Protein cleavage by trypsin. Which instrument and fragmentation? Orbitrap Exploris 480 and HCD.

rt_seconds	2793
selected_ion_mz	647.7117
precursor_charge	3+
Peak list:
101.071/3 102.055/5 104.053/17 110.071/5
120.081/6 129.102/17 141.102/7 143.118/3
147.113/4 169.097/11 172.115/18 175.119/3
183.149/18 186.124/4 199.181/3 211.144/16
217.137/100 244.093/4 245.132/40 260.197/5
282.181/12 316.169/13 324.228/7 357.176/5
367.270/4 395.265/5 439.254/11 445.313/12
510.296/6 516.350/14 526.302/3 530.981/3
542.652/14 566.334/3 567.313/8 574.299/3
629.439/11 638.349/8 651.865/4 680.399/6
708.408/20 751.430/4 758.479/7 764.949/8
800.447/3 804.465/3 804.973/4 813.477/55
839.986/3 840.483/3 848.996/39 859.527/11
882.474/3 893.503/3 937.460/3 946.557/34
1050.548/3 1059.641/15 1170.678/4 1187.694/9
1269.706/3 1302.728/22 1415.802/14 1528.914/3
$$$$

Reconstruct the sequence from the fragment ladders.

The precursor m/z of 647.7117 at charge 3+ translates to a neutral mass of 1940.113 Da.

Start at 19.018 (water plus a proton) and follow the y series from the C-terminus:
y1 147.113: +128.095 = K
y2 260.197: +113.084 = L/I
y4 445.313: +185.116 = maybe G + K; order not shown
y5 516.350: +71.037 = A
y6 629.439: +113.089 = L/I
y7 758.479: +129.040 = E
y8 859.527: +101.048 = T
y9 946.557: +87.030 = S
y10 1059.641: +113.084 = L/I
y11 1187.694: +128.053 = Q
y12 1302.728: +115.034 = D
y13 1415.802: +113.074 = L/I
Last y ion to whole peptide (MH+): 525.32 = an open gap

We read the b series from the N-terminus, starting from a proton (1.007):
b2 245.132: +244.125 = maybe F + P, or L/I + M; order not shown
b3 316.169: +71.037 = A
b5 526.302: +210.133 = maybe L/I + P; order not shown
b? 882.474: +356.172 = an open gap

From these steps alone: {244.125}A{210.133}LDQLSTELA{185.116}LK. Read L as L or I.

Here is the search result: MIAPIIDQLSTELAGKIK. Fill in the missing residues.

MI accounts for the 244.125 gap (calc. 244.125).
PI accounts for the 210.133 gap (calc. 210.137).
GK accounts for the 185.116 gap (calc. 185.116).
The peptide's calculated mass is 1940.102 Da.

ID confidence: 0.99
Peak labels: 101.071: Imm-Q; 102.055: Imm-E; 104.053: Imm-M; 129.102: y1-H2O+; 141.102: int. AP-CO; 147.113: y1+; 169.097: int. AP; 183.149: int. PI-CO; 186.124: int. GK; 211.144: int. PI; 217.137: a2+; 244.093: int. DQ; 245.132: b2+; 260.197: y2+; 282.181: int. IAP; 316.169: b3+; 324.228: int. PII; 357.176: int. IDQ; 395.265: int. IAPI; 439.254: int. PIID; 445.313: y4+; 516.350: y5+; 526.302: b5+; 542.652: y15+++; 566.334: y16+++; 567.313: int. PIIDQ; 629.439: y6+; 651.865: y12++; 680.399: int. PIIDQL; 708.408: y13++; 758.479: y7+; 764.949: y14++; 804.465: y15-H2O++; 804.973: y15-H2O++ M+1; 813.477: y15++; 839.986: y16-H2O++; 840.483: y16-NH3++; 848.996: y16++; 859.527: y8+; 882.474: b8+; 946.557: y9+; 1059.641: y10+; 1170.678: y11-NH3+; 1187.694: y11+; 1302.728: y12+; 1415.802: y13+